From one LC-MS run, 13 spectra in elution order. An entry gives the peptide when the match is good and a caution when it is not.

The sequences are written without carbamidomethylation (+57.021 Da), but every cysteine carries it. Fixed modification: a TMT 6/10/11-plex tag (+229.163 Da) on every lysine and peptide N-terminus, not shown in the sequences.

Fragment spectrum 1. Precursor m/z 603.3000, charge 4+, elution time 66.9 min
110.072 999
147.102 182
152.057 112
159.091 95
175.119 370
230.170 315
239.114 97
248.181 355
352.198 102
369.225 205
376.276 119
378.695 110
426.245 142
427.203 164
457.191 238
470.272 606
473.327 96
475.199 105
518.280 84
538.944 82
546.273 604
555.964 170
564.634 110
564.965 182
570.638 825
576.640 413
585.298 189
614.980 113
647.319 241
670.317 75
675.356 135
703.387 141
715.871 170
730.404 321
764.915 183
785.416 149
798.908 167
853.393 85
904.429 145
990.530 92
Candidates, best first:
* SGGDTHS(+79.97)PPRGLGPSIDTPPR: near certain
Ion assignments: 110.072 (imm. H); 175.119 (y1); 230.170 (cleaved tag); 239.114 (int. TH); 352.198 (y3-NH3); 369.225 (y3); 427.203 (b7-H3PO4 2+); 470.272 (y4); 518.280 (y10-NH3 2+); 546.273 (b4); 585.298 (y5); 647.319 (b5); 715.871 (b13-H3PO4 2+); 730.404 (y14 2+); 764.915 (y15-H3PO4 2+); 785.416 (y7); 853.393 (b7-H3PO4)

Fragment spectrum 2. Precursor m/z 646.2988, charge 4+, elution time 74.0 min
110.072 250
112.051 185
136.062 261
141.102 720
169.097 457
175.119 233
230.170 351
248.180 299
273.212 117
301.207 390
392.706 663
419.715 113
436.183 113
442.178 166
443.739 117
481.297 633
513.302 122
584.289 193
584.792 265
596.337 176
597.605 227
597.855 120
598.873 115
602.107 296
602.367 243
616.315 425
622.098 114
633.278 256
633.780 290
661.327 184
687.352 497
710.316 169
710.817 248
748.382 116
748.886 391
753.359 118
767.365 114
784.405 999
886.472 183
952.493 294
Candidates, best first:
* APT(+79.97)PGGGHPDS(+79.97)PGLPAPAGQQQR: very likely
Ion assignments: 110.072 (imm. H); 141.102 (int. PA-CO); 169.097 (int. PA); 175.119 (y1); 230.170 (cleaved tag); 273.212 (a1); 301.207 (b1); 392.706 (y7 2+); 419.715 (y8-NH3 2+); 443.739 (b8-H3PO4 2+); 481.297 (b3-H3PO4); 616.315 (y5); 633.278 (b11-H3PO4 2+); 633.780 (b11-H3PO4 2+ iso1); 687.352 (y6); 710.316 (b13-H3PO4 2+); 710.817 (b13-H3PO4 2+ iso1); 784.405 (y7); 886.472 (b8-H3PO4); 952.493 (y9)

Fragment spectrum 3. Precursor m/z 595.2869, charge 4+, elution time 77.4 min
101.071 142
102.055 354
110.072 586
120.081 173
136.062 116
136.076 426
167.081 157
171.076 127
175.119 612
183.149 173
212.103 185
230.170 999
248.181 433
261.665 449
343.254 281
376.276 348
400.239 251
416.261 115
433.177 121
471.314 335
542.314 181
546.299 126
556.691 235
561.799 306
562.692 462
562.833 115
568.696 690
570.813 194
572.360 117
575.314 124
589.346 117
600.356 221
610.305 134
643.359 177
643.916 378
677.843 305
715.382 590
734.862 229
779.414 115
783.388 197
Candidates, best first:
* LQEDPNYS(+79.97)PQRFPNAHR: near certain
Ion assignments: 101.071 (imm. Q); 102.055 (imm. E); 110.072 (imm. H); 120.081 (imm. F); 136.076 (imm. Y); 175.119 (y1); 230.170 (cleaved tag); 343.254 (b1); 471.314 (b2); 561.799 (y9 2+); 572.360 (a3); 600.356 (b3); 677.843 (y11-H3PO4 2+); 715.382 (b4); 734.862 (y12-H3PO4 2+); 783.388 (y13-H3PO4 2+)

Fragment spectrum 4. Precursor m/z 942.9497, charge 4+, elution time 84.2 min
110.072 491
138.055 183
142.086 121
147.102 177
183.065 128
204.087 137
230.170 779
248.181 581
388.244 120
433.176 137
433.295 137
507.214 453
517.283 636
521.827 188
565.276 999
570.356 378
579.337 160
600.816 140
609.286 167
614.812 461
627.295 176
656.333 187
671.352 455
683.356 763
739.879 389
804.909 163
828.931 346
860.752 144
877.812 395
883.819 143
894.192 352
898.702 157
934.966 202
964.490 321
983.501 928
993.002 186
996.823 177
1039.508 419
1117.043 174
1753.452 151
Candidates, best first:
* TGEPS(+79.97)PPHDVLHEPPDTVS(+79.97)DDDKDHGK: toss-up
* TGEPS(+79.97)PPHDVLHEPPDT(+79.97)VSDDDKDHGK: long shot
Too few site-determining ions to place the modification firmly.
Ion assignments, assuming the first: 110.072 (imm. H); 230.170 (cleaved tag); 388.244 (b2); 433.295 (y2); 517.283 (b3); 521.827 (y5 2+); 565.276 (b9-H3PO4 2+); 570.356 (y3); 579.337 (y6 2+); 614.812 (b10-H3PO4 2+); 671.352 (b11-H3PO4 2+); 683.356 (b5-H3PO4); 739.879 (b12-H3PO4 2+); 828.931 (y11-H3PO4 2+); 934.966 (y13-H3PO4 2+); 983.501 (y14-H3PO4 2+); 996.823 (y22 3+)

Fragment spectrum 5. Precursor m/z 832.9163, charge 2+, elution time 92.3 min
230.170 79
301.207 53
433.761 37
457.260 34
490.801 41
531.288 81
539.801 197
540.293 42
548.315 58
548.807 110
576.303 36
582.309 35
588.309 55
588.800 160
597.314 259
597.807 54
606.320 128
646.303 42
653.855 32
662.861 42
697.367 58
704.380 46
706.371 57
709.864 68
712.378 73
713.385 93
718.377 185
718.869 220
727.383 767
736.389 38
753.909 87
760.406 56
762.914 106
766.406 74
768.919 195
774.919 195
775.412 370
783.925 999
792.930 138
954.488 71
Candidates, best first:
* ASS(+79.97)RPRPDDLEI: toss-up
* AS(+79.97)SRPRPDDLEI: toss-up
Too few site-determining ions to place the modification firmly.
Ion assignments, assuming the first: 230.170 (cleaved tag); 301.207 (b1); 433.761 (b6-H3PO4 2+); 457.260 (b3-H3PO4); 539.801 (b8-H3PO4 2+); 588.800 (b8 2+); 597.314 (b9-H3PO4 2+); 646.303 (b9 2+); 653.855 (b10-H3PO4 2+); 718.377 (b11-H3PO4 2+); 783.925 (p-H3PO4 2+); 954.488 (y8)

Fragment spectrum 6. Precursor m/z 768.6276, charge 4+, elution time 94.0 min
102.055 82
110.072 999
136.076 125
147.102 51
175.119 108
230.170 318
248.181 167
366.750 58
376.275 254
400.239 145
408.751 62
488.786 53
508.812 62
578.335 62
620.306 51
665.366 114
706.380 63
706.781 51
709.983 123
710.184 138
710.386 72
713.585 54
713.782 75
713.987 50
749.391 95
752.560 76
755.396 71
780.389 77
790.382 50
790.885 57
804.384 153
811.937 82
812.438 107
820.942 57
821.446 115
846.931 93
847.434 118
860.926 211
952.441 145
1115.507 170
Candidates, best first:
* TS(+79.97)PTSGEGTRPGGIIHVYGDDSSDK: likely
* T(+79.97)SPTSGEGTRPGGIIHVYGDDSSDK: long shot
Too few site-determining ions to place the modification firmly.
Ion assignments, assuming the first: 102.055 (imm. E); 110.072 (imm. H); 136.076 (imm. Y); 230.170 (cleaved tag); 376.275 (y1); 400.239 (b2-H3PO4); 578.335 (y3); 665.366 (y4); 755.396 (b14-H3PO4 2+); 780.389 (y5); 804.384 (b14 2+); 811.937 (b15-H3PO4 2+); 812.438 (b15-H3PO4 2+ iso1); 860.926 (b15 2+); 952.441 (y7); 1115.507 (y8)

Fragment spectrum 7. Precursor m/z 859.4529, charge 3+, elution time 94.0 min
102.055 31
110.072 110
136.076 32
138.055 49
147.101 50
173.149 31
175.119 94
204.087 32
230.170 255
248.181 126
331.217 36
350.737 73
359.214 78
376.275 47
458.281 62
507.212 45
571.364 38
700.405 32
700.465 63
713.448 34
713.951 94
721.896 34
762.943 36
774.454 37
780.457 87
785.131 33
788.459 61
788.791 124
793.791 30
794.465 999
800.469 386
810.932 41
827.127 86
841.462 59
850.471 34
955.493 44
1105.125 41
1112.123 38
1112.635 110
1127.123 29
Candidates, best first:
* EVIEAS(+79.97)DKEGLS(+79.97)PAKR: very likely
Ion assignments: 102.055 (imm. E); 175.119 (y1); 230.170 (cleaved tag); 331.217 (a1); 350.737 (y4 2+); 359.214 (b1); 458.281 (b2); 571.364 (b3); 700.405 (b4); 700.465 (y4); 713.448 (y9-H3PO4 2+); 955.493 (b7-H3PO4)

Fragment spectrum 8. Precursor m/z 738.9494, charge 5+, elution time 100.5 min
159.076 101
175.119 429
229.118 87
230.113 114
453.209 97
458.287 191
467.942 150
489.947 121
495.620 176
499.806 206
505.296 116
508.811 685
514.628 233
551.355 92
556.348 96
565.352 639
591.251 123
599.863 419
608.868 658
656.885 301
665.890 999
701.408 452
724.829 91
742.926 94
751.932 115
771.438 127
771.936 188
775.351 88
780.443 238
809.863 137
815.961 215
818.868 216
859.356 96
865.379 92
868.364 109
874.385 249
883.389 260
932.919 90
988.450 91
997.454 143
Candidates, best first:
* KAEGATLSNATGAVESTSQAGDRGSVS(+79.97)S(+79.97)YDR: long shot
* KAEGATLSNATGAVES(+79.97)TSQAGDRGSVSS(+79.97)YDR: long shot
* KAEGATLSNATGAVESTS(+79.97)QAGDRGSVSS(+79.97)YDR: long shot
* KAEGATLSNATGAVESTSQAGDRGS(+79.97)VSS(+79.97)YDR: long shot
Too few site-determining ions to place the modification firmly.
Ion assignments, assuming the first: 159.076 (int. TG); 175.119 (y1); 229.118 (int. VE); 230.113 (int. GAT); 453.209 (y3); 458.287 (b5 2+); 499.806 (b6-H2O 2+); 508.811 (b6 2+); 556.348 (b7-H2O 2+); 565.352 (b7 2+); 599.863 (b8-H2O 2+); 608.868 (b8 2+); 656.885 (b9-H2O 2+); 665.890 (b9 2+); 701.408 (b10 2+); 742.926 (b11-H2O 2+); 751.932 (b11 2+); 771.438 (b12-H2O 2+); 771.936 (b12-NH3 2+); 780.443 (b12 2+); 815.961 (b13 2+)

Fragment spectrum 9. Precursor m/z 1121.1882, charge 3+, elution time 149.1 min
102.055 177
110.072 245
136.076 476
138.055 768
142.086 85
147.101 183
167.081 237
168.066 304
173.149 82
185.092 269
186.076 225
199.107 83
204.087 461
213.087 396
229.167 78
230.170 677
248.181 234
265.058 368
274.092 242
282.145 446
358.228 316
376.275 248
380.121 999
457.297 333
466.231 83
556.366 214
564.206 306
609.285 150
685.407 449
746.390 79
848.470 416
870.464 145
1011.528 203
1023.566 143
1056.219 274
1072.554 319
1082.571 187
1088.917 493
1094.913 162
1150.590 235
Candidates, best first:
* QVVEYYAS(+79.97)QGISPGAPRPSTPAMTPSPS(+79.97)P: long shot
* QVVEYYASQGIS(+79.97)PGAPRPSTPAMTPSPS(+79.97)P: long shot
* QVVEYYASQGISPGAPRPST(+79.97)PAMTPSPS(+79.97)P: long shot
* QVVEYYASQGISPGAPRPS(+79.97)TPAMTPSPS(+79.97)P: long shot
Too few site-determining ions to place the modification firmly.
Ion assignments, assuming the first: 102.055 (imm. E); 136.076 (imm. Y); 185.092 (y2-H3PO4); 199.107 (int. TP); 230.170 (cleaved tag); 265.058 (y2-H2O); 282.145 (y3-H3PO4); 358.228 (b1); 380.121 (y3); 457.297 (b2); 466.231 (y5-H3PO4); 556.366 (b3); 564.206 (y5); 685.407 (b4); 848.470 (b5); 1011.528 (b6); 1082.571 (b7); 1150.590 (b20-H3PO4 2+)

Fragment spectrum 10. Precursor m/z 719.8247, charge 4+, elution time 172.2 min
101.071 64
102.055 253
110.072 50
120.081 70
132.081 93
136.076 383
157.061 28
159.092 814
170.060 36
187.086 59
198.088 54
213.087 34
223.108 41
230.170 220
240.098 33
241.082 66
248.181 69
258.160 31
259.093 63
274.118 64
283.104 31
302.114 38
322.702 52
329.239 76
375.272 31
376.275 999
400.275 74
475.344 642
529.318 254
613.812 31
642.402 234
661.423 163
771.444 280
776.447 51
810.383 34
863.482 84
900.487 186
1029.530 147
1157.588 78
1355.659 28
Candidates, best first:
* VAELEEEQS(+79.97)QGS(+79.97)SSYSDWVK: long shot
* VAELEEEQS(+79.97)QGSS(+79.97)SYSDWVK: long shot
* VAELEEEQS(+79.97)QGSSS(+79.97)YSDWVK: long shot
* VAELEEEQS(+79.97)QGSSSY(+79.97)SDWVK: long shot
Too few site-determining ions to place the modification firmly.
Ion assignments, assuming the first: 101.071 (imm. Q); 102.055 (imm. E); 136.076 (imm. Y); 159.092 (imm. W); 230.170 (cleaved tag); 241.082 (int. EE-H2O); 259.093 (int. EE); 274.118 (int. DW-CO); 302.114 (int. DW); 322.702 (y3-NH3 2+); 329.239 (b1); 376.275 (y1); 400.275 (b2); 475.344 (y2); 529.318 (b3); 642.402 (b4); 661.423 (y3); 771.444 (b5); 776.447 (y4); 863.482 (y5); 900.487 (b6); 1029.530 (b7); 1157.588 (b8)

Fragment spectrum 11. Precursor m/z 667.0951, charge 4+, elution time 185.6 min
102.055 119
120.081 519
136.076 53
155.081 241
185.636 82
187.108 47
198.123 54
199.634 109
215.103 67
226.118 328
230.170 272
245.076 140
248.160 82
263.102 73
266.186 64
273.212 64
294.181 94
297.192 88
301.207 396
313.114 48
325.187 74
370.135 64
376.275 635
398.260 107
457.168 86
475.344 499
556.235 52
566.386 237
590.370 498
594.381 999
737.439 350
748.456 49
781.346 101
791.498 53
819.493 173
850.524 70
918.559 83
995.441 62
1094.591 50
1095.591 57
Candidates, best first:
* APPVPGAVS(+79.97)GGSGEVDELFDVK: toss-up
* APPVPGAVSGGS(+79.97)GEVDELFDVK: toss-up
Too few site-determining ions to place the modification firmly.
Ion assignments, assuming the first: 102.055 (imm. E); 120.081 (imm. F); 155.081 (int. PG); 187.108 (int. VD-CO); 215.103 (int. VD); 226.118 (int. PGA); 230.170 (cleaved tag); 245.076 (int. DE); 263.102 (int. FD); 273.212 (a1); 294.181 (int. PPV); 301.207 (b1); 325.187 (int. VPGA); 376.275 (y1); 398.260 (b2); 475.344 (y2); 566.386 (a4); 590.370 (y3); 594.381 (b4); 737.439 (y4); 748.456 (b6); 791.498 (a7); 819.493 (b7); 850.524 (y5); 918.559 (b8); 1094.591 (y7); 1095.591 (y7 iso1)

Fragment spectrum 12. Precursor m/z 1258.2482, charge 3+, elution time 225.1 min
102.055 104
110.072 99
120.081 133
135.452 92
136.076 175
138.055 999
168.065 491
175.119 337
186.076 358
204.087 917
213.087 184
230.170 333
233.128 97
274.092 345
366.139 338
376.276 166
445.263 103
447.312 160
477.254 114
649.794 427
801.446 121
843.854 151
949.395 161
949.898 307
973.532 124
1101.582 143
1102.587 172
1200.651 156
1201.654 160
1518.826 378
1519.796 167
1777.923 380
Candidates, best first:
* SQGPRDT(+79.97)DDDEEEPDPYGFIVQTAEIAEIAR: likely
* S(+79.97)QGPRDTDDDEEEPDPYGFIVQTAEIAEIAR: long shot
Too few site-determining ions to place the modification firmly.
Ion assignments, assuming the first: 102.055 (imm. E); 120.081 (imm. F); 136.076 (imm. Y); 175.119 (y1); 230.170 (cleaved tag); 445.263 (b2); 477.254 (b7-H3PO4 2+); 649.794 (b10-H3PO4 2+); 801.446 (y7); 949.395 (b15-H3PO4 2+); 949.898 (b15-H3PO4 2+ iso1); 973.532 (y9); 1101.582 (y10); 1102.587 (y10 iso1); 1200.651 (y11); 1201.654 (y11 iso1); 1777.923 (y16)

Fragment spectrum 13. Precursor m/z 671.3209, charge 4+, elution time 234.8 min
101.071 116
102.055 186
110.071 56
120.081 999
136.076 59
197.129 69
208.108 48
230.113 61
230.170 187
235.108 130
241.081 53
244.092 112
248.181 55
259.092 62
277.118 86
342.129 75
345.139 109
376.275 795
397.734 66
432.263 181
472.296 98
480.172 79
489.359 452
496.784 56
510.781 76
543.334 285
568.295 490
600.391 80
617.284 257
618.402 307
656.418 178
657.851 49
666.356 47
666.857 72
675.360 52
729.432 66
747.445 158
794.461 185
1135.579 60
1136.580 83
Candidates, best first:
* ELALS(+79.97)S(+79.97)PEDLTQDFEELK: very likely
Ion assignments: 101.071 (imm. Q); 102.055 (imm. E); 120.081 (imm. F); 230.113 (int. TQ); 230.170 (cleaved tag); 241.081 (int. EE-H2O); 244.092 (int. QD); 259.092 (int. EE); 277.118 (int. FE); 342.129 (int. PED); 345.139 (int. TQD); 376.275 (y1); 472.296 (b2); 489.359 (y2); 543.334 (b3); 600.391 (y3-H2O); 618.402 (y3); 656.418 (b4); 729.432 (y4-H2O); 747.445 (y4)

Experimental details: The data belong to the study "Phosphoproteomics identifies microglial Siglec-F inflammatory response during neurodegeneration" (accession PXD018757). Biological source: Mus musculus. Sample conditions: method: TMT labelled, phosphopeptide enrichment, LC-MS/MS. Peptides were generated by digestion with trypsin. Ion dissociation was performed by HCD.